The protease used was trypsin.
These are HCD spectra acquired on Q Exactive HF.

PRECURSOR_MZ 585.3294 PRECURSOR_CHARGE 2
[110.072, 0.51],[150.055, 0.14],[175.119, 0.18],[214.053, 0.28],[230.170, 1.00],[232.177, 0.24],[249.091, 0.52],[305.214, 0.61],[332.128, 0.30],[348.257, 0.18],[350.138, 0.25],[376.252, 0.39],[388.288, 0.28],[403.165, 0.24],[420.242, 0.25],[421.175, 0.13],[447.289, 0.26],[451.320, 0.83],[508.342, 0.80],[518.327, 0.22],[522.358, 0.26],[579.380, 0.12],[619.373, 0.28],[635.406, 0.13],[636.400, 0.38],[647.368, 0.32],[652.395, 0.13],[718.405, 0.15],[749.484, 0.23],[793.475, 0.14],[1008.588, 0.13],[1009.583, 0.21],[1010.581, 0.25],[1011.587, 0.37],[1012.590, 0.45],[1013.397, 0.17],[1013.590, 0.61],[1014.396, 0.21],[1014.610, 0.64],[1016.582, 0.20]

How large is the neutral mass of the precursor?
Take the m/z, subtract 1.00728, multiply what remains by 2, and you get 1168.644 Da.

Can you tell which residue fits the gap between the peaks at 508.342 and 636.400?
The gap comes to 128.058. The residue that fits is glutamine (Q), residue mass 128.059.

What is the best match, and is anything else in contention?
TM(ox)TALQGK(tmtpro) (high)

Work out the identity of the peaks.
451.32 y1, 508.34 y2, 305.21 whole tag, 249.09 b2, 636.40 y3, 332.13 b3-18, 619.37 y3-17, 350.14 b3, 403.17 b4-18, 749.48 y4, 421.18 b4

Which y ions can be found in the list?
y1, y2, y3 and y4.